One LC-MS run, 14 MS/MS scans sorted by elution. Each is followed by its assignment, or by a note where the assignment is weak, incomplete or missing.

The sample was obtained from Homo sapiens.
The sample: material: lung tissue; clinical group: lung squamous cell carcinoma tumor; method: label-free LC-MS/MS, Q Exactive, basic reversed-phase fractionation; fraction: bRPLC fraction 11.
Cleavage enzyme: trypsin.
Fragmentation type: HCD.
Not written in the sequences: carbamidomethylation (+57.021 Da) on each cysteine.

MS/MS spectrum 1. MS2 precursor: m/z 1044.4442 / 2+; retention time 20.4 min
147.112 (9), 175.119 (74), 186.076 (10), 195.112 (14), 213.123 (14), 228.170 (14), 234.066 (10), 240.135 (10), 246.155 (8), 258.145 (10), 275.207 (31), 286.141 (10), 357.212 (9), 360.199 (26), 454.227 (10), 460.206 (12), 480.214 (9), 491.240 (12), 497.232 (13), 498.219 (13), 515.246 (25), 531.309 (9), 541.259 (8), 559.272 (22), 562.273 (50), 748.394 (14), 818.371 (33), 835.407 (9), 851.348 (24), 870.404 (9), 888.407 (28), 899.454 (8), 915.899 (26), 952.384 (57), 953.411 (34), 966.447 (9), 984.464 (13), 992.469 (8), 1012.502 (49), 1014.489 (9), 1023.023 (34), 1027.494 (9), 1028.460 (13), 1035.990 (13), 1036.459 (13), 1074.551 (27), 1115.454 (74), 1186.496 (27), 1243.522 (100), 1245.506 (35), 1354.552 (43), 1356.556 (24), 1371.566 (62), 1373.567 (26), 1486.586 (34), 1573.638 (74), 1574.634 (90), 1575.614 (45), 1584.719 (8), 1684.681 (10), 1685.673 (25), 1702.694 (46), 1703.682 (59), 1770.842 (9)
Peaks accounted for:
  175.12 y1
  246.16 y2
  360.20 y3
  491.24 y4
  562.27 y5
  851.35 y7
  952.38 y8
  1115.45 y9
  1186.50 y10
  1243.52 y11
  1371.57 y12
  1486.59 y13
  1573.64 y14
  1702.69 y15
  915.90 y16++
  515.25 b4
  1354.55 y12-NH3
  1684.68 y15-H2O
  1685.67 y15-NH3
  497.23 b4-H2O
  498.22 b4-NH3
  228.17 int. VK
  240.14 int. KE-H2O
  258.15 int. KE
  357.21 int. VKE
  460.21 int. KESD
  1574.63 y14 iso1
First choice: (carb)-DVKESDQGAYTCEAMNAR - very strong, 99%
Backbone bonds with an ion: 15 of 17
Observed mass: 2086.874 Da
Order taken from the database: D1-V2, C12-E13

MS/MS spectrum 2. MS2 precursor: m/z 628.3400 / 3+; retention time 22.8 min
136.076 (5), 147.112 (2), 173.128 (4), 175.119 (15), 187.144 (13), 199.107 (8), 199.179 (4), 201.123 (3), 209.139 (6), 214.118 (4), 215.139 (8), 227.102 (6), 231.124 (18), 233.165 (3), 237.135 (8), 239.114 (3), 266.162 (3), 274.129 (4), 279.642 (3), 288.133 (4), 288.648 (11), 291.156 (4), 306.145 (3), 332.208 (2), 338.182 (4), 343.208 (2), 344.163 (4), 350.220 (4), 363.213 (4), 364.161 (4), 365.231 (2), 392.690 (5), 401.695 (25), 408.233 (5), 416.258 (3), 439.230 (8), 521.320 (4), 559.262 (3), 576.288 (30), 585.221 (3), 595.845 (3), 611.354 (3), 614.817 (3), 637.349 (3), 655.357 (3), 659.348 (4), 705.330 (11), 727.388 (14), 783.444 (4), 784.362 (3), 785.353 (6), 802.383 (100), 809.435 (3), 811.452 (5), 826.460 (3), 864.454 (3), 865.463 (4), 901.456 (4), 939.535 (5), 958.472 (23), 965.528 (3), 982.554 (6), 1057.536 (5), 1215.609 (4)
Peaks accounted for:
  175.12 y1
  338.18 y2
  439.23 y3
  576.29 y4
  288.65 y4++
  705.33 y5
  802.38 y6
  401.70 y6++
  901.46 y7
  958.47 y8
  1057.54 y9
  1215.61 y11
  408.23 b3
  521.32 b4
  826.46 b7
  982.55 b9
  559.26 y4-NH3
  279.64 y4-H2O++
  344.16 y5-H2O++
  785.35 y6-NH3
  392.69 y6-H2O++
  291.16 b2-H2O
  809.44 b7-NH3
  965.53 b9-NH3
  173.13 int. TV-CO
  199.11 int. PE-CO
  201.12 int. TV
  209.14 int. HV-CO
  227.10 int. PE
  237.14 int. HV
  239.11 int. HT
  288.13 int. FGT-H2O
  306.15 int. FGT
  350.22 int. HVL
  364.16 int. PEH
  136.08 Y immonium
First choice: (carb)-KHVLFGTVGVPEHTYR - strong, 90%
Backbone bonds with an ion: 12 of 15
Observed mass: 1881.998 Da
Order taken from the database: K1-V3, G6-T7

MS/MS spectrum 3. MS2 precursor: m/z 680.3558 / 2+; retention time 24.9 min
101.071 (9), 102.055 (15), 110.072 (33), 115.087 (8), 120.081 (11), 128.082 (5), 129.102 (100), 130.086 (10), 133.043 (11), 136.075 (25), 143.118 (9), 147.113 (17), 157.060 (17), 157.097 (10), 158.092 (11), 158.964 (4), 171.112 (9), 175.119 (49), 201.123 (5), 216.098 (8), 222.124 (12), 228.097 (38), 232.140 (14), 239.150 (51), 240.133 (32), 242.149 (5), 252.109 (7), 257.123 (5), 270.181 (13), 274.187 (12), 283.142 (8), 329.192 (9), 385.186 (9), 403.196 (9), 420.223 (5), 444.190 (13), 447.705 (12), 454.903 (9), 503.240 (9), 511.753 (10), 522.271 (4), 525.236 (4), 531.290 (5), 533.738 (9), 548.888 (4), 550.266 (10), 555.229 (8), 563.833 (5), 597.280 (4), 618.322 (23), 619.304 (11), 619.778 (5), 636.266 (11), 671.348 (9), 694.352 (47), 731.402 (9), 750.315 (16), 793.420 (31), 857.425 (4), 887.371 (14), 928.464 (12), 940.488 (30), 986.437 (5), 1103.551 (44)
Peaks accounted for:
  175.12 y1
  694.35 y6
  793.42 y7
  940.49 y8
  1103.55 y9
  420.22 b3
  158.09 y1-NH3
  239.15 b2-H2O
  240.13 b2-NH3
  403.20 b3-NH3
  550.27 b4-NH3
  101.07 a1
  671.35 p-H2O++
  102.06 E immonium
  120.08 F immonium
  136.08 Y immonium
First choice: QKYFVGYLGER - very strong, 99%
Backbone bonds with an ion: 5 of 10
Observed mass: 1358.697 Da
Order taken from the database: Q1-K2, G6-E10

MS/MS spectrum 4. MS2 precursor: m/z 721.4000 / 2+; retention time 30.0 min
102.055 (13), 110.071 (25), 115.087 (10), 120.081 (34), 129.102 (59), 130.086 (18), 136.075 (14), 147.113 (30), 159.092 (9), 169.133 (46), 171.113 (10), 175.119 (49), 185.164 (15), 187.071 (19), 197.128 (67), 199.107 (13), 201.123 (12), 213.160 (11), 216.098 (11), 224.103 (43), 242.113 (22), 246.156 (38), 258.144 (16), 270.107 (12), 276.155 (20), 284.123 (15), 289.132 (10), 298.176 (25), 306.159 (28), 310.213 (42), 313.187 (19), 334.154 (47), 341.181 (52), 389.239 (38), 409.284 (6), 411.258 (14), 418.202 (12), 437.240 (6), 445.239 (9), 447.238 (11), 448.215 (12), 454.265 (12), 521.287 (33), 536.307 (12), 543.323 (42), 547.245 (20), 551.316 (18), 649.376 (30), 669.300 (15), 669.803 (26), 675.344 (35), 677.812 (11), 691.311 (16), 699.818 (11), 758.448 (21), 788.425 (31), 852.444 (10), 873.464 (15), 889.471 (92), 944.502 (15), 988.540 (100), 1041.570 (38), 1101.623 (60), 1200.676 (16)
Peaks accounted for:
  175.12 y1
  418.20 y3
  547.25 y4
  675.34 y5
  788.43 y6
  889.47 y7
  445.24 y7++
  988.54 y8
  1101.62 y9
  551.32 y9++
  649.38 y11++
  242.11 b2
  341.18 b3
  454.27 b4
  224.10 b2-H2O
  313.19 a3
  310.21 int. PVI
  102.06 E immonium
First choice: (carb)-TPVIVTLKENER - strong, 90%
Backbone bonds with an ion: 10 of 11
Observed mass: 1440.785 Da
Order taken from the database: N10-E11

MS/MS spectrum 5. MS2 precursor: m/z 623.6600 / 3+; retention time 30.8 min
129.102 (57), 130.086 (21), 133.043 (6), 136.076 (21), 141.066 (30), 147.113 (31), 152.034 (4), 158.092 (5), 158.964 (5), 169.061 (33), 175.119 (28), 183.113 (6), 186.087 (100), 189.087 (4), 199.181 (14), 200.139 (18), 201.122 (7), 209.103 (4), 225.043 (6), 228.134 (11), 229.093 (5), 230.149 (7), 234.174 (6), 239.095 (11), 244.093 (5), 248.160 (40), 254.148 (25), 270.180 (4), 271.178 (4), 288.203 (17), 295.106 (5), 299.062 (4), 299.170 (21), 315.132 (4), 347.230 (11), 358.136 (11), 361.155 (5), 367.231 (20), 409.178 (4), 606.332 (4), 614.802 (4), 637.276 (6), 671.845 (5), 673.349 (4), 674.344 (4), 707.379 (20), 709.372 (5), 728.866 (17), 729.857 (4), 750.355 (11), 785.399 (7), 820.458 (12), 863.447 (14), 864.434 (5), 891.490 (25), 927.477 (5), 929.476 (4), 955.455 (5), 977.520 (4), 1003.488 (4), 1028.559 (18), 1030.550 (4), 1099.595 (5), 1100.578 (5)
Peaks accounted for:
  147.11 y1
  248.16 y2
  347.23 y3
  606.33 y5
  707.38 y6
  820.46 y7
  891.49 y8
  1028.56 y9
  1099.60 y10
  671.85 y12++
  728.87 y13++
  785.40 y14++
  186.09 b2
  299.17 b3
  129.10 y1-H2O
  130.09 y1-NH3
  230.15 y2-H2O
  169.06 b2-NH3
  158.09 a2
  271.18 a3
  183.11 int. VT-H2O
  200.14 int. NL-CO
  201.12 int. VT
  209.10 int. AH
  228.13 int. NL
  229.09 int. NN
  244.09 int. NE
  315.13 int. NEA
  358.14 int. NNE
  361.16 int. TMQ
First choice: ANLLNNEAHAITMQVTK selected as M+1 - strong, 90%
Backbone bonds with an ion: 13 of 16
Observed mass: 1867.958 Da (M+1 peak)
Order taken from the database: A1-N2, N6-E7, M13-Q14

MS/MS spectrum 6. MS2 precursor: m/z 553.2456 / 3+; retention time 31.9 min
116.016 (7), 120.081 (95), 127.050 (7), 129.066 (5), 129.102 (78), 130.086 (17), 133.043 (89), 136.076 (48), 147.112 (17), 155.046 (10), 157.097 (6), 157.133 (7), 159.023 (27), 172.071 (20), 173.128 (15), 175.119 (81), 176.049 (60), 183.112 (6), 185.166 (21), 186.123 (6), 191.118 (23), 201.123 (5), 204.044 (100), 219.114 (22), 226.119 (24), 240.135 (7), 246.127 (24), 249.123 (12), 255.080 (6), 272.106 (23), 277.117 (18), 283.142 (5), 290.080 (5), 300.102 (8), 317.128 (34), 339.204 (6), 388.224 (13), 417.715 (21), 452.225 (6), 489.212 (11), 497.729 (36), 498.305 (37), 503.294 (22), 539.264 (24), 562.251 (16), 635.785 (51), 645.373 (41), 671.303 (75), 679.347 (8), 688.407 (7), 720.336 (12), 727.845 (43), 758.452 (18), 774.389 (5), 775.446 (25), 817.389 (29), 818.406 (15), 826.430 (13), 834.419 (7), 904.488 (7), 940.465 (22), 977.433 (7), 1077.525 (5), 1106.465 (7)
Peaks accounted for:
  175.12 y1
  834.42 y6
  417.72 y6++
  497.73 y7++
  562.25 y8++
  635.79 y9++
  671.30 y10++
  727.85 y11++
  204.04 b1
  317.13 b2
  720.34 y5-NH3
  817.39 y6-NH3
  977.43 y7-NH3
  489.21 y7-NH3++
  1106.47 y8-NH3
  176.05 a1
  191.12 int. AF-CO
  219.11 int. AF
  249.12 int. FE-CO
  277.12 int. FE
  290.08 int. EC
  120.08 F immonium
  133.04 C(cam) immonium
  136.08 Y immonium
First choice: (carb)-CLAFECPENYRR - very strong, 99%
Backbone bonds with an ion: 7 of 11
Observed mass: 1656.715 Da
Order taken from the database: P7-R11

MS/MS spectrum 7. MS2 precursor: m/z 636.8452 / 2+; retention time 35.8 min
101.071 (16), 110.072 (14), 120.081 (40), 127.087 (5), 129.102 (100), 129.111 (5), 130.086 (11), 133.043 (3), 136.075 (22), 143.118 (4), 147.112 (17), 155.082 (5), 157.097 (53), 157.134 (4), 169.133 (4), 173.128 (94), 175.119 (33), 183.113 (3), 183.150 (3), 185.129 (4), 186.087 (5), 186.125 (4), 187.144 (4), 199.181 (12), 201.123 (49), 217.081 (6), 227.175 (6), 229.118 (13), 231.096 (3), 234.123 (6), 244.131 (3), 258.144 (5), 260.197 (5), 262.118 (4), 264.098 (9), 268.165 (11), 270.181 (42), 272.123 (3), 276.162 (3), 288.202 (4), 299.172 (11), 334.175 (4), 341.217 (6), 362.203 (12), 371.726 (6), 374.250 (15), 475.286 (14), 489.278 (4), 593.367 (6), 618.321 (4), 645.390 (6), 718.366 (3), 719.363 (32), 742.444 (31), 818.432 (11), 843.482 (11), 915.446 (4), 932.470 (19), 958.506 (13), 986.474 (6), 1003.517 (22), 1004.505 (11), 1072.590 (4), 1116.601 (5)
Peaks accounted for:
  175.12 y1
  374.25 y3
  489.28 y4
  618.32 y5
  719.36 y6
  818.43 y7
  932.47 y8
  1003.52 y9
  1116.60 y10
  157.10 b1
  270.18 b2
  341.22 b3
  915.45 y8-NH3
  129.10 a1
  299.17 int. LAN
First choice: (carb)-ILANVTEDAKR - strong, 90%
Backbone bonds with an ion: 9 of 10
Observed mass: 1271.676 Da
Order taken from the database: A9-K10
Probably co-isolated: SIIDTPGILSGAK, 2+, precursor 636.36. Ions: y1 147.11, b2 201.12, y4 362.20, y5 475.29, y7 645.39, y8 742.44

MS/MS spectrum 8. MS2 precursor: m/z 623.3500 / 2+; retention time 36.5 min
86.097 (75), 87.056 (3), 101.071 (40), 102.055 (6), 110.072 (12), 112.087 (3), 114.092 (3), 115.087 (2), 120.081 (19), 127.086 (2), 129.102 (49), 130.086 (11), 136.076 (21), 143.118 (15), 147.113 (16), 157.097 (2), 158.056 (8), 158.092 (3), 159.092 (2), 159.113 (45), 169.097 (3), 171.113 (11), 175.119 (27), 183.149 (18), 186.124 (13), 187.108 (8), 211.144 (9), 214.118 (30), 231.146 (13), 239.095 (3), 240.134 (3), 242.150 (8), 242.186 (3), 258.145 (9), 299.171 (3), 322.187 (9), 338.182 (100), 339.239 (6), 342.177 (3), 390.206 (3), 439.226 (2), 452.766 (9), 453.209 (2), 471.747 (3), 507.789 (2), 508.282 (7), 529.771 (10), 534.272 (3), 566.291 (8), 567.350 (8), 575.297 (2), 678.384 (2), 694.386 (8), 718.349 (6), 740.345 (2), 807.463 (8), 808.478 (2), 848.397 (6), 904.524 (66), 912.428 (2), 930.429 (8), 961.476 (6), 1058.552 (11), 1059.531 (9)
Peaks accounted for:
  175.12 y1
  338.18 y2
  453.21 y3
  566.29 y4
  694.39 y5
  807.46 y6
  904.52 y7
  452.77 y7++
  214.12 b2
  342.18 b3
  439.23 b4
  158.09 y1-NH3
  507.79 y8-H2O++
  508.28 y8-NH3++
  186.12 a2
  183.15 int. PL-CO
  211.14 int. PL
  242.15 int. LQ
  242.19 int. LK
  339.24 int. PLK
  567.35 int. PLKLD
  86.10 L/I immonium
  101.07 Q immonium
  112.09 R-NH3 immonium
  136.08 Y immonium
First choice: (carb)-GLQPLKLDYR - very strong, 99%
Backbone bonds with an ion: 8 of 9
Observed mass: 1244.685 Da
Order taken from the database: G1-L2

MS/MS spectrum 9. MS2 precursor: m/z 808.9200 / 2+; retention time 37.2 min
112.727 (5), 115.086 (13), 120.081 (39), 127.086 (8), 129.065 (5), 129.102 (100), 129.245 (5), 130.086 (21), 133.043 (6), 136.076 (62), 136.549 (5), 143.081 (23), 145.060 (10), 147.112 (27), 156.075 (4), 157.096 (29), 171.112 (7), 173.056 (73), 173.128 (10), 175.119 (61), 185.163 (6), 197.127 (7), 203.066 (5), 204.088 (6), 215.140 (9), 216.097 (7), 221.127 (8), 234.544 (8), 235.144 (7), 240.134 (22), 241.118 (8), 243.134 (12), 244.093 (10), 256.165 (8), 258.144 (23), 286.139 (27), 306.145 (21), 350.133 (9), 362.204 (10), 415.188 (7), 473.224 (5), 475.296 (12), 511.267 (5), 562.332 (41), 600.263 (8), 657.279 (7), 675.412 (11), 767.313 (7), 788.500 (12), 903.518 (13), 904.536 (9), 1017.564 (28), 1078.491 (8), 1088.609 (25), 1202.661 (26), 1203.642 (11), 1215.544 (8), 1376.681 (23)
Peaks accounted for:
  175.12 y1
  475.30 y4
  562.33 y5
  675.41 y6
  788.50 y7
  903.52 y8
  1017.56 y9
  1088.61 y10
  1202.66 y11
  173.06 b1
  286.14 b2
  415.19 b3
  600.26 b5
  145.06 a1
  258.14 a2
First choice: (carb)-ELENANDLLSATKR - strong, 90%
Backbone bonds with an ion: 11 of 13
Observed mass: 1615.825 Da
Order taken from the database: A11-K13

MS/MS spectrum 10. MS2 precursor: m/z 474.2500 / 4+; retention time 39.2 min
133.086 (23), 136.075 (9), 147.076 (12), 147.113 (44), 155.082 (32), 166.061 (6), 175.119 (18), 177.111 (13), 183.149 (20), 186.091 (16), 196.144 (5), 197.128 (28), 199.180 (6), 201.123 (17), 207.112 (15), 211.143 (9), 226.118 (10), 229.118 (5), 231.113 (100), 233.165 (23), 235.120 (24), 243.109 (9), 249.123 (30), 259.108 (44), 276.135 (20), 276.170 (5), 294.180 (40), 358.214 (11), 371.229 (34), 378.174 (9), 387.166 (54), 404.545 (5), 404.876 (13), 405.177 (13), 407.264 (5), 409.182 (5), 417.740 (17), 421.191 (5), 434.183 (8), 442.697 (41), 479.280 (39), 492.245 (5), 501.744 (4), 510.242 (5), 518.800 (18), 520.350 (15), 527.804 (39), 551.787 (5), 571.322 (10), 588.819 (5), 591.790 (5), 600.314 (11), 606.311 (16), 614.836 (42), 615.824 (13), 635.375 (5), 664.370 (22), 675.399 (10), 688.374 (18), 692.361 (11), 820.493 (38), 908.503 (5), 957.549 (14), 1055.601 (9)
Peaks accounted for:
  147.11 y1
  294.18 y2
  407.26 y3
  520.35 y4
  635.38 y5
  820.49 y7
  957.55 y8
  479.28 y8++
  527.80 y9++
  571.32 y10++
  614.84 y11++
  688.37 y12++
  405.18 b3
  276.17 y2-H2O
  518.80 y9-H2O++
  259.11 b2-H2O
  387.17 b3-H2O
  249.12 a2
  201.12 int. DL-CO
  229.12 int. DL
  235.12 int. PH
  276.14 int. FQ
  409.18 int. SSPH
First choice: EFQLFSSPHGKDLLFK selected as M+1 - strong, 85%; other - very weak, 15%
Backbone bonds with an ion: 12 of 15
Observed mass: 1892.971 Da (M+1 peak)
Order taken from the database: E1-Q3, G10-K11

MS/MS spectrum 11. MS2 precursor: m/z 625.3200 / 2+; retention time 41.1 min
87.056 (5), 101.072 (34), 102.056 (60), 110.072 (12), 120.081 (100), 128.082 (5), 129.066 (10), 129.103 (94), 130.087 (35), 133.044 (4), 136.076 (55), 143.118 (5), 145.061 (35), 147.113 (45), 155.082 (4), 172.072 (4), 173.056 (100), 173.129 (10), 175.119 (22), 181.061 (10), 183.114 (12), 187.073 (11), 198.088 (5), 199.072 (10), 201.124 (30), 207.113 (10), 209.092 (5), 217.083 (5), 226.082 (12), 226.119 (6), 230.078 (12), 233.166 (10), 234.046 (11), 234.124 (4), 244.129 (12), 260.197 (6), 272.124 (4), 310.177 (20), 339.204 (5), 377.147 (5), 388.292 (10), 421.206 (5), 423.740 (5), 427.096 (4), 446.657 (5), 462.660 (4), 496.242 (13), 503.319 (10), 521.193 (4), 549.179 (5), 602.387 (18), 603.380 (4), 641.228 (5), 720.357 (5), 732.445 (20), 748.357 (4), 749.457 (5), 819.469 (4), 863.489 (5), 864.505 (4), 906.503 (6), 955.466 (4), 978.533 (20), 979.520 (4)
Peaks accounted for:
  147.11 y1
  260.20 y2
  388.29 y3
  503.32 y4
  602.39 y5
  749.46 y6
  978.53 y8
  173.06 b1
  272.12 b2
  129.10 y1-H2O
  130.09 y1-NH3
  423.74 y7-NH3++
  145.06 a1
  244.13 a2
  230.08 int. DN
  377.15 int. DNF
  87.06 N immonium
  102.06 E immonium
  120.08 F immonium
First choice: (carb)-EVDNFVDKLK - strong, 90%
Backbone bonds with an ion: 8 of 9
Observed mass: 1248.625 Da
Order taken from the database: D3-N4

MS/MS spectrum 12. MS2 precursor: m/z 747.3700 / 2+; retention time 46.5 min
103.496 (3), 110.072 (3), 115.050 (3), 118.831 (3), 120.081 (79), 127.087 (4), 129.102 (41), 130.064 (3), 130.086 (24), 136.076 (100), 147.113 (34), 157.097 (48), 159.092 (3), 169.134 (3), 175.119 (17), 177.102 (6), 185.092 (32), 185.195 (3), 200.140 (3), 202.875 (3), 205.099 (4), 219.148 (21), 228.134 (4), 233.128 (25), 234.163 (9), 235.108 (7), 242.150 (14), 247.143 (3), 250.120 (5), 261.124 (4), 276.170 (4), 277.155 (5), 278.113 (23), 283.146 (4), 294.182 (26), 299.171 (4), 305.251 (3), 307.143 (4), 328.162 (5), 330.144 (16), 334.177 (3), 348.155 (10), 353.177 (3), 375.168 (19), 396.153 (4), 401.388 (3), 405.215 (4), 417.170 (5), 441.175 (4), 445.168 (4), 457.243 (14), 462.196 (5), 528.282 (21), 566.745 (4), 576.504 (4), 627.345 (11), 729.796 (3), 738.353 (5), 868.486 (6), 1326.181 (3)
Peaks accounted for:
  147.11 y1
  294.18 y2
  457.24 y3
  528.28 y4
  627.35 y5
  185.09 b2
  348.16 b3
  462.20 b4
  738.35 b6
  129.10 y1-H2O
  130.09 y1-NH3
  276.17 y2-H2O
  277.16 y2-NH3
  330.14 b3-H2O
  445.17 b4-NH3
  157.10 a2
  233.13 int. PY-CO
  235.11 int. AY
  250.12 int. YN-CO
  261.12 int. PY
  278.11 int. YN
  334.18 int. VAY
  375.17 int. PYN
  441.18 int. YNY
  120.08 F immonium
  136.08 Y immonium
First choice: SPYNYLQ(deam)VAYFK - weak, 60%; SPYN(deam)YLQVAYFK - very weak, 35%; SPYNYLQVAYFK selected as M+1 - very weak, 5%
Observed mass: 1492.725 Da

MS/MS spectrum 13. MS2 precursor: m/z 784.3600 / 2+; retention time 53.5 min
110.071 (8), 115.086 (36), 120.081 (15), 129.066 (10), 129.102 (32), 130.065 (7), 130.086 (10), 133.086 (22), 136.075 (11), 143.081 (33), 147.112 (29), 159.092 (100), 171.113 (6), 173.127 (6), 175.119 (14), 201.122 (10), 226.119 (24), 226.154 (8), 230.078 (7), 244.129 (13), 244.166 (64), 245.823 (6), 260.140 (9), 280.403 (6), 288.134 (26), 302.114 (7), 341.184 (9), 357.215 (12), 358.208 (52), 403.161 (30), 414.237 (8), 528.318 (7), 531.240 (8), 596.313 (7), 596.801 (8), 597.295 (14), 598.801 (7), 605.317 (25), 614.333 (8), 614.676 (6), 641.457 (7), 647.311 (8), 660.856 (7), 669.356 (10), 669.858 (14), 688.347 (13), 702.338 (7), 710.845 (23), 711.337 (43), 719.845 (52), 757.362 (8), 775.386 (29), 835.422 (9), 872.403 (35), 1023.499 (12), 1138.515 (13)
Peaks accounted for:
  147.11 y1
  244.17 y2
  358.21 y3
  528.32 y5
  688.35 y6
  835.42 y7
  1023.50 y9
  1138.52 y10
  143.08 b1
  244.13 b2
  129.10 y1-H2O
  130.09 y1-NH3
  226.15 y2-H2O
  341.18 y3-NH3
  226.12 b2-H2O
  115.09 a1
  171.11 int. AV
  260.14 int. TW-CO
  288.13 int. TW
  302.11 int. WD
  403.16 int. TWD
  120.08 F immonium
  159.09 W immonium
First choice: (carb)-VTWDSTFCAVNPK - strong, 90%
Backbone bonds with an ion: 10 of 12
Observed mass: 1566.705 Da
Order taken from the database: S5-T6, A9-V10

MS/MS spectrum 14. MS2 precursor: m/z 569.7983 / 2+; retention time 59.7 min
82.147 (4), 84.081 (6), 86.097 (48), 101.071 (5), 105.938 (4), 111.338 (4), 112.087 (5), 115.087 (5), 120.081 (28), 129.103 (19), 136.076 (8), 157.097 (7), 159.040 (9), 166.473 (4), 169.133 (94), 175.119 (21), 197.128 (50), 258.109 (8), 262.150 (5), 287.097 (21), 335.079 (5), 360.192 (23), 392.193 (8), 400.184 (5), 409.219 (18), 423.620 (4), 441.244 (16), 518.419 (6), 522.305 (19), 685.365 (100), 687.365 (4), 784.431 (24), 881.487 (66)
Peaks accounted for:
  175.12 y1
  262.15 y2
  409.22 y3
  522.31 y4
  685.37 y5
  784.43 y6
  881.49 y7
  441.24 y7++
  159.04 b1
  258.11 b2
  392.19 y3-NH3
  169.13 int. VP-CO
  197.13 int. VP
  360.19 int. PVY
  86.10 L/I immonium
  112.09 R-NH3 immonium
  120.08 F immonium
  136.08 Y immonium
First choice: (carb)-DVPVYLFSR - very strong, 99%
Backbone bonds with an ion: 8 of 8
Observed mass: 1137.582 Da
Order taken from the database: none